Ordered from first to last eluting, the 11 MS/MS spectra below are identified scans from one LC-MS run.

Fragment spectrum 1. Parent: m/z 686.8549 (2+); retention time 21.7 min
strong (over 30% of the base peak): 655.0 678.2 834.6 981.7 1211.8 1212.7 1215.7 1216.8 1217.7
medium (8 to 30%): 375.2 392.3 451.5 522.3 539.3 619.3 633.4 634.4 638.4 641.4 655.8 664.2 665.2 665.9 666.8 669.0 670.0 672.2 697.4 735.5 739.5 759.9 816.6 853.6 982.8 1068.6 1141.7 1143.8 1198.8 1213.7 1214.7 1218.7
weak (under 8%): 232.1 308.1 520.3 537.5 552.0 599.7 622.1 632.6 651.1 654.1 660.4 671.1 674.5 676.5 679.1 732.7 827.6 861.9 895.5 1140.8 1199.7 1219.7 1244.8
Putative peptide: [TMTpro]-SQNTVFC[Carbamidomethyl]GR
Estimated confidence: 0.99
Precursor error: +4.6 ppm
Assignments:
232.1: y2
539.3: y4
638.4: y5
739.5: y6
853.6: y7
520.3: b2
634.4: b3
735.5: b4
834.6: b5
1141.7: b7
1198.8: b8
375.2: y3-NH3
522.3: y4-NH3
816.6: b5-H2O
392.3: y3 or b1
981.7: b6 or y8
678.2: precursor-H2O++
1199.7: b8 iso1

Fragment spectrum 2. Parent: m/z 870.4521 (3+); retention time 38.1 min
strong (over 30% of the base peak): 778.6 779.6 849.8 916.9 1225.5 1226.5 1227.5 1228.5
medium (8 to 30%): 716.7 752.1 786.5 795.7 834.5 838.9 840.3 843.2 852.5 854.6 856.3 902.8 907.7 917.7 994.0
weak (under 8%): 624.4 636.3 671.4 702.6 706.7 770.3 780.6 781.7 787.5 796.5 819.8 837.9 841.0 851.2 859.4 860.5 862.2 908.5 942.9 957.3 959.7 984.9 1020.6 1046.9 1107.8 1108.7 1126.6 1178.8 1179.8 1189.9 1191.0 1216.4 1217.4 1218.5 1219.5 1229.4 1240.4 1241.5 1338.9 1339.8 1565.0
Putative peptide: [TMTpro]-GRPGLC[Carbamidomethyl]TPQC[Carbamidomethyl]ASLEPGPPAPSR
Estimated confidence: 0.90
Precursor error: +6.5 ppm
Assignments:
624.4: y6
778.6: y8
1020.6: y10
1178.8: y12
716.7: b10++
752.1: b11++
795.7: b12++
916.9: b14++
994.0: b16++
786.5: b12-H2O++
907.7: y9 or b14-H2O++
779.6: y8 iso1
1179.8: y12 iso1

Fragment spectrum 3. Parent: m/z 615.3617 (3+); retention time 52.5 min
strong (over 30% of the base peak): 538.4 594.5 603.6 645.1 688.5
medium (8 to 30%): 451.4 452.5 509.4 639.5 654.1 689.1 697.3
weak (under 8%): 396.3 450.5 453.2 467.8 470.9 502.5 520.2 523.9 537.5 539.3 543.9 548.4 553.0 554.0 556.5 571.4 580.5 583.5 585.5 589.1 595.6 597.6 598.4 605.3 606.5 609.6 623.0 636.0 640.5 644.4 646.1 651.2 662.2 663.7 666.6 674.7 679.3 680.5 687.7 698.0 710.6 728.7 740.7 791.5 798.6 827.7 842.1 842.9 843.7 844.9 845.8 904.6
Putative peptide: [TMTpro]-GQSDVLLSTTSK[TMTpro]
Estimated confidence: 0.90
Precursor error: +4.6 ppm
Assignments:
451.4: y1
538.4: y2
639.5: y3
740.7: y4
827.7: y5
791.5: b5
904.6: b6
509.4: b7++
553.0: b8++
603.6: b9++
654.1: b10++
697.3: b11++
543.9: b8-H2O++
594.5: b9-H2O++
645.1: b10-H2O++
688.5: b11-H2O++
452.5: y1 iso1
539.3: y2 iso1
640.5: y3 iso1

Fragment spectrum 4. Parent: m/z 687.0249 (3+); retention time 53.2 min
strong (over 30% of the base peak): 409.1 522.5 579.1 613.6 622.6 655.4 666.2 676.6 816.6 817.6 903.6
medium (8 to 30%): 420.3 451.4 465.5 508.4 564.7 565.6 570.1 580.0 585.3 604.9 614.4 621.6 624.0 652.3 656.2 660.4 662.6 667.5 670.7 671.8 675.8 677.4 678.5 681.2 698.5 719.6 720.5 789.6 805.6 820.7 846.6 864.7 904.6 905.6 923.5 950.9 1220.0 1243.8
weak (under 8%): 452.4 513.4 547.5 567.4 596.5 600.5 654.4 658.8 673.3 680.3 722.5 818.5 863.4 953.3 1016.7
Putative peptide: [TMTpro]-DLGSHDNLSPPFVNSR
Estimated confidence: 0.99
Precursor error: +3.6 ppm
Assignments:
719.6: y6
816.6: y7
409.1: y7++
903.6: y8
1016.7: y9
820.7: y15++
547.5: y15+++
420.3: b1
465.5: b6++
522.5: b7++
579.1: b8++
1243.8: b9
570.1: b8-H2O++
613.6: b9-H2O++
622.6: y5 or b9++
681.2: precursor-H2O+++
817.6: y7 iso1
904.6: y8 iso1

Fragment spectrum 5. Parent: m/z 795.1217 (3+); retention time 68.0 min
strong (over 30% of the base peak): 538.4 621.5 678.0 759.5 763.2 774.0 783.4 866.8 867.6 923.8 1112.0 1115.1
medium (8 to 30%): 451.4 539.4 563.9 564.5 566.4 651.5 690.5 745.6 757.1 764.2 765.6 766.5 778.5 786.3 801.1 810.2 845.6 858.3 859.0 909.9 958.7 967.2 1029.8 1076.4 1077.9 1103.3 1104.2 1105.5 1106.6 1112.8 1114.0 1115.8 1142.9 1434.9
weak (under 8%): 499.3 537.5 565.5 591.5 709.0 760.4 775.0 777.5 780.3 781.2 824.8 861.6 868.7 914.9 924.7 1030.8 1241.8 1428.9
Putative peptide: [TMTpro]-K[TMTpro]MEEDIYTNLSK[TMTpro]
Estimated confidence: 0.99
Precursor error: +6.1 ppm
Assignments:
451.4: y1
538.4: y2
651.5: y3
765.6: y4
1029.8: y6
1142.9: y7
563.9: b4++
1241.8: b5
621.5: b5++
678.0: b6++
759.5: b7++
810.2: b8++
923.8: b10++
967.2: b11++
801.1: b8-H2O++
858.3: b9-H2O++
866.8: b9++ or y5
539.4: y2 iso1
766.5: y4 iso1
1030.8: y6 iso1

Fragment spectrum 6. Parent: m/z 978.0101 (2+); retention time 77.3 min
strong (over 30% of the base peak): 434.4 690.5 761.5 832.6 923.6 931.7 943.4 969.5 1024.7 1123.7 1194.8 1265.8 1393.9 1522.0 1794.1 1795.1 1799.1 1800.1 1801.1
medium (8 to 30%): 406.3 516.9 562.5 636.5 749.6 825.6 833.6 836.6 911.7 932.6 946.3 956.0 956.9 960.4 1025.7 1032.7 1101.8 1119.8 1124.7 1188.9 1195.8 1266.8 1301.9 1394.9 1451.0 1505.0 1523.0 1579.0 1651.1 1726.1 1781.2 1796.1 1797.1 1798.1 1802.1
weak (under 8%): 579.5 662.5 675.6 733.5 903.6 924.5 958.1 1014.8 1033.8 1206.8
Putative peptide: [TMTpro]-EQQAAVTSSIMQAMR
Estimated confidence: 0.99
Precursor error: +6.1 ppm
Assignments:
636.5: y5
749.6: y6
836.6: y7
923.6: y8
1024.7: y9
1123.7: y10
1194.8: y11
1265.8: y12
1393.9: y13
1522.0: y14
434.4: b1
562.5: b2
690.5: b3
761.5: b4
832.6: b5
931.7: b6
1032.7: b7
1119.8: b8
1206.8: b9
1451.0: b11
1579.0: b12
1781.2: b14
1014.8: b7-H2O
1101.8: b8-H2O
1301.9: b10-H2O
406.3: a1
662.5: a3
733.5: a4
903.6: a6
969.5: precursor-H2O++
833.6: b5 iso1
924.5: y8 iso1
932.6: b6 iso1
1025.7: y9 iso1
1033.8: b7 iso1
1124.7: y10 iso1
1195.8: y11 iso1
1266.8: y12 iso1
1394.9: y13 iso1
1523.0: y14 iso1

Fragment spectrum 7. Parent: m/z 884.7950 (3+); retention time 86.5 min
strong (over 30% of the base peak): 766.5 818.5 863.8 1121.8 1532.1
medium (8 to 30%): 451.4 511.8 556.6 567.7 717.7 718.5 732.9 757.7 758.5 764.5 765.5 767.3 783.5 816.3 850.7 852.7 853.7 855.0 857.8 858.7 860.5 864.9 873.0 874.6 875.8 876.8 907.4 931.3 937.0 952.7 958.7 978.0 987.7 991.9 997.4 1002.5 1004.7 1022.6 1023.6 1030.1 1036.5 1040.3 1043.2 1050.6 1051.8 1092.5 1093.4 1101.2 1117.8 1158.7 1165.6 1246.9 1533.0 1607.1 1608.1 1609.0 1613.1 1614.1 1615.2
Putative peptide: [TMTpro]-SGESVEEVPLYGNLHYLQTGR
Estimated confidence: 0.99
Precursor error: +4.4 ppm
Assignments:
874.6: y7
987.7: y8
1158.7: y10
1532.1: y13
766.5: y13++
816.3: y14++
764.5: b5
1022.6: b7
1121.8: b8
958.7: b15++
1040.3: b16++
757.7: y13-H2O++
1004.7: b7-H2O
1023.6: b7 iso1
1533.0: y13 iso1

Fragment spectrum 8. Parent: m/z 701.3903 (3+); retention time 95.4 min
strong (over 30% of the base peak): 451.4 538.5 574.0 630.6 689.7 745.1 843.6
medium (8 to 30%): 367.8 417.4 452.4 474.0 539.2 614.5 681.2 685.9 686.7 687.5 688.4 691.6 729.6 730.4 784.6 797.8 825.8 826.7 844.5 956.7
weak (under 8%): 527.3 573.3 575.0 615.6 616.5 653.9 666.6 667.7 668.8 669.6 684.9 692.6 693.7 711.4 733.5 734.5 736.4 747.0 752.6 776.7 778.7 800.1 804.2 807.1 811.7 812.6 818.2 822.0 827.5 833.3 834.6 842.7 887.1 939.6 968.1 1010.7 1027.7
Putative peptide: [TMTpro]-YEHVLEALNDYK[TMTpro]
Estimated confidence: 0.99
Precursor error: +7.1 ppm
Assignments:
451.4: y1
614.5: y2
729.6: y3
843.6: y4
956.7: y5
1027.7: y6
734.5: b3
367.8: b3++
417.4: b4++
474.0: b5++
538.5: b6++
574.0: b7++
630.6: b8++
687.5: b9++
745.1: b10++
826.7: b11++
939.6: y5-NH3
1010.7: y6-NH3
452.4: y1 iso1
615.6: y2 iso1
730.4: y3 iso1
844.5: y4 iso1

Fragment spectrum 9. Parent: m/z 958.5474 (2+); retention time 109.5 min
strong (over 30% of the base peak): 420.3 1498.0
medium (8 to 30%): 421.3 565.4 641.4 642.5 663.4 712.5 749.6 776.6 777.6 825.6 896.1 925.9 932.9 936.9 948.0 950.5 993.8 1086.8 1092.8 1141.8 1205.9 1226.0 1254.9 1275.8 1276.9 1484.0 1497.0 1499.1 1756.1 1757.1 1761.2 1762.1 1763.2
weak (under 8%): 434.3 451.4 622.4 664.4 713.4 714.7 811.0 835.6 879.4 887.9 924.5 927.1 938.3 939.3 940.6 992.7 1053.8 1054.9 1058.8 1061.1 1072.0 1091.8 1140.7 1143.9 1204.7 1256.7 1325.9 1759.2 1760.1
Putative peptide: [TMTpro]-ESAALSEVLAGPLAQR
Estimated confidence: 0.90
Precursor error: +5.4 ppm
Assignments:
641.4: y6
712.5: y7
825.6: y8
924.5: y9
1053.8: y10
1140.7: y11
434.3: b1
663.4: b4
776.6: b5
992.7: b7
1091.8: b8
1204.7: b9
1275.8: b10
835.6: a6
642.5: y6 iso1

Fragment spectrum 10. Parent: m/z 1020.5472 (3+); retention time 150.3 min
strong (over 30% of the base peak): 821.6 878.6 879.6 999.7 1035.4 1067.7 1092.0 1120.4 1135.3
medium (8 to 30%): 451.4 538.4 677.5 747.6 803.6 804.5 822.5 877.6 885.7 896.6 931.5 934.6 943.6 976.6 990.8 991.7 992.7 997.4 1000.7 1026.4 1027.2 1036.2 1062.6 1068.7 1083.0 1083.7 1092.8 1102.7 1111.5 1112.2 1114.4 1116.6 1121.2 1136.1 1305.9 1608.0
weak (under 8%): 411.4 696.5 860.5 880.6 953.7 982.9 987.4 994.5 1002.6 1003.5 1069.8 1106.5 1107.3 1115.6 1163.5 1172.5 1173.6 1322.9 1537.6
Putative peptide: [TMTpro]-YLDSLGNPSANGLYDLALGPADSK[TMTpro]
Estimated confidence: 0.90
Precursor error: +2.9 ppm
Assignments:
451.4: y1
538.4: y2
821.6: y5
411.4: y5++
878.6: y6
991.7: y7
1062.6: y8
997.4: y17++
696.5: b3
896.6: b5
953.7: b6
1067.7: b7
1322.9: b10
747.6: b12++
885.7: b14++
999.7: b16++
1035.4: b17++
1092.0: b18++
1120.4: b19++
990.8: b16-H2O++
803.6: y13-H2O++ or y5-H2O
1083.0: y19++ or b18-H2O++
822.5: y5 iso1
879.6: y6 iso1
992.7: y7 iso1
1068.7: b7 iso1

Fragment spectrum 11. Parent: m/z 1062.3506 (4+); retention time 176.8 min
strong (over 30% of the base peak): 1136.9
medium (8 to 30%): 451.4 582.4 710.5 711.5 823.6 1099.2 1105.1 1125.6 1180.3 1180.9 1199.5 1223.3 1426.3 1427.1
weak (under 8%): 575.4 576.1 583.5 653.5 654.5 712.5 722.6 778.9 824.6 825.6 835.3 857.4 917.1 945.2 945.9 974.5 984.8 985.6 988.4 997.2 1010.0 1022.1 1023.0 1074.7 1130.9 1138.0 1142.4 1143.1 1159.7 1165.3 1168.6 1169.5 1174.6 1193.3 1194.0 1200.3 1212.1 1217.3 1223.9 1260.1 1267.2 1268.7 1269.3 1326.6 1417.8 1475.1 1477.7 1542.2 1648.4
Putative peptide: [TMTpro]-AILK[TMTpro]DPPVILYDEATSSLDSITEETILGAMK[TMTpro]
Estimated confidence: 0.90
Precursor error: +4.8 ppm
Assignments:
451.4: y1
582.4: y2
653.5: y3
710.5: y4
823.6: y5
1199.5: y20-H2O++ or y20-NH3++
583.5: y2 iso1
654.5: y3 iso1
711.5: y4 iso1
824.6: y5 iso1

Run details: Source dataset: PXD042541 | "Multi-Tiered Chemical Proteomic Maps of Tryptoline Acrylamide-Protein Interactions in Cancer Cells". Species of origin: Homo sapiens. The study maps protein targets of stereochemically defined, alkyne-tagged tryptoline acrylamide electrophiles (stereoprobes) in human cancer cells. It combines protein-directed and cysteine-directed activity-based protein profiling of compound-treated cells. Each run appears to combine several compound treatments in one multiplexed sample. Conditions of this sample: strain: Ramos; material: cells. Proteins were digested with trypsin. Acquired with CID fragmentation. The fragment scans are low resolution (about ±0.5 m/z).